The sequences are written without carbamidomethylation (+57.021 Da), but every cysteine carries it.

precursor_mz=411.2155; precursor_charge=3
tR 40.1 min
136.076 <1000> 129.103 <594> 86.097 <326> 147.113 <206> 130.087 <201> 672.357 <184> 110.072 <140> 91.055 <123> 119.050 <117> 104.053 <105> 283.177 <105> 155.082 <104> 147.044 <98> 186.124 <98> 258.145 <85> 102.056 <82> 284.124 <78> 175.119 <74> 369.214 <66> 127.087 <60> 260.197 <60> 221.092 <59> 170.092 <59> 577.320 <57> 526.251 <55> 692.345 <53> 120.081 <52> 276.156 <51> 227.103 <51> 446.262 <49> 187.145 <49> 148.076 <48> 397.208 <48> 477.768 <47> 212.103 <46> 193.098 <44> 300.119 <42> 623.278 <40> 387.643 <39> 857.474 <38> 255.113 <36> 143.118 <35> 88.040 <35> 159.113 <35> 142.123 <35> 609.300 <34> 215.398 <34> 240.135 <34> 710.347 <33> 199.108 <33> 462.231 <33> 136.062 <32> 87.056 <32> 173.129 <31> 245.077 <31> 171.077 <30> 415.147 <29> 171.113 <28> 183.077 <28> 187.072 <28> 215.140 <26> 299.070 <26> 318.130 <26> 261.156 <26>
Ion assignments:
| m/z | ion |
|---|---|
| 147.113 | y1 +K |
| 276.156 | y2 +E |
| 446.262 | y4 +GL |
| 672.357 | y6 +PE |
| 857.474 | y8 +GK |
| 477.768 | y9 2+ +P |
| 221.092 | b2 +YG |
| 129.103 | y1-H2O |
| 130.087 | y1-NH3 |
| 258.145 | y2-H2O |
| 193.098 | a2 |
| 127.087 | int(GP-CO) |
| 143.118 | int(GL-CO) |
| 155.082 | int(GP) |
| 171.113 | int(GL) |
| 186.124 | int(GK) |
| 187.072 | int(EG) |
| 199.108 | int(PE-CO) |
| 212.103 | int(GGP) |
| 227.103 | int(PE) |
| 283.177 | int(PGK) |
| 284.124 | int(PEG) |
| 397.208 | int(PEGL) |
| 526.251 | int(PEGLE) |
| 86.097 | imm(L/I) |
| 102.056 | imm(E) |
| 136.076 | imm(Y) |
Top hit: YGGPGKPEGLEK
Certainty: high
Could also be: none found
Mods: none
Elemental formula: C55H86N14O18
Theoretical neutral mass: 1230.6245 Da
Error: +0.2 ppm
Backbone bonds with an ion: 7 of 11
Protein's organism: Staphylococcus aureus
Residues whose order the peaks leave open: Y1-G2, G5-K6, P7-E8, G9-L10

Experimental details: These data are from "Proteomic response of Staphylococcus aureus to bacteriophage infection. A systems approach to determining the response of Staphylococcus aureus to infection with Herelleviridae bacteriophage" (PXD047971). Taxon: Staphylococcus aureus. Sample conditions: strain: SA191REV (sequence type 239); material: cells; medium: LB. For digestion, trypsin was used. Instrument of acquisition: Q Exactive HF.